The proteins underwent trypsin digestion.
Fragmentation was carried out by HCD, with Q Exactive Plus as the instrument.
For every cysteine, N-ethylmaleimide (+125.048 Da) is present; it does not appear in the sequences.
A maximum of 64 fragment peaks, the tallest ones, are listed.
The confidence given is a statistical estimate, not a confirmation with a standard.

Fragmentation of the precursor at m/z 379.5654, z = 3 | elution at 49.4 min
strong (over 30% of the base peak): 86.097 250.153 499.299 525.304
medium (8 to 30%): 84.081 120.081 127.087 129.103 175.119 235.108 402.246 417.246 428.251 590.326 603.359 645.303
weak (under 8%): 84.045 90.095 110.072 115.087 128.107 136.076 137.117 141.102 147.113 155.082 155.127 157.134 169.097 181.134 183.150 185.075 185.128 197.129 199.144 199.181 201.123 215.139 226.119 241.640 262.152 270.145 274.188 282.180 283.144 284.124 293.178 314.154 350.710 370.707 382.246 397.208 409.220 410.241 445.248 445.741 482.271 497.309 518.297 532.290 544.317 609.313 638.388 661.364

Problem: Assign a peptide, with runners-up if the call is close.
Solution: KLGQ[Deamidated]PLPQVR, 95%

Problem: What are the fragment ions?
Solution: 86.097 is imm. L/I; 499.299 is y4; 250.153 is y4++; 525.304 is b5; 428.251 is b4; 84.081 is imm. K-NH3; 175.119 is y1; 402.246 is y3; 141.102 is b3-H2O++; 282.180 is b3-NH3; 410.241 is b4-H2O; 226.119 is internal-PQ; 638.388 is b6; 274.188 is y2; 482.271 is y4-NH3; 241.640 is y4-NH3++; 284.124 is internal-GQ[Deamidated]P; 497.309 is a5; 84.045 is imm. Q-NH3; 397.208 is internal-LGQ[Deamidated]P

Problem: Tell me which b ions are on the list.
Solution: b4, b5 and b6.

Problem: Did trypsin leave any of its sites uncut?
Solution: Yes, 1; the enzyme did not cut after K1.

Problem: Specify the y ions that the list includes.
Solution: y1, y2, y3 and y4.